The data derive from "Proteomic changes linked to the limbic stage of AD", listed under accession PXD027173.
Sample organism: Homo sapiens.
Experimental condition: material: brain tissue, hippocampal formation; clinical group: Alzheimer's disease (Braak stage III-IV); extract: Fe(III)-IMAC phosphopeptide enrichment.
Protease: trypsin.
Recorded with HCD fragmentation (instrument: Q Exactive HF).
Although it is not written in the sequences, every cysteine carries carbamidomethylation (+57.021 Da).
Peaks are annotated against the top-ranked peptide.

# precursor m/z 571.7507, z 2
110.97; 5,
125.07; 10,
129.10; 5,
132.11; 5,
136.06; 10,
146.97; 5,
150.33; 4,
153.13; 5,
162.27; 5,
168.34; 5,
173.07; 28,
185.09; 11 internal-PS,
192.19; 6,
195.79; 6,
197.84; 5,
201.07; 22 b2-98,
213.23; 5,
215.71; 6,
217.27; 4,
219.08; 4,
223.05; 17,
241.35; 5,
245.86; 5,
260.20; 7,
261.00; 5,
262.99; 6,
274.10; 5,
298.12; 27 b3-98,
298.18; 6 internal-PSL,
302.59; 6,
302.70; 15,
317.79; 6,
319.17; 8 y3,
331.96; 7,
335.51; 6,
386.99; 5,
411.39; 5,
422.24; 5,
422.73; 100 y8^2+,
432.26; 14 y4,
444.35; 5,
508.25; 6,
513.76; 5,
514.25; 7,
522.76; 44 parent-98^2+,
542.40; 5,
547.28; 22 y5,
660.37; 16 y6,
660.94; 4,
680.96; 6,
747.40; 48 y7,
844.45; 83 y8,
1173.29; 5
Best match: S(+79.97)MPSLDLSGR (0.99)
Calculated mass: 1141.4839 Da; Bond coverage: 6 of 9; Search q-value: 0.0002; Protein match: Isoform 12 of Sorbin and SH3 domain-containing protein 1 (SORBS1, Q9BX66-12); Position in protein: 697-706; Protein's organism: Homo sapiens; Order taken from the database: S1-M2, S8-R10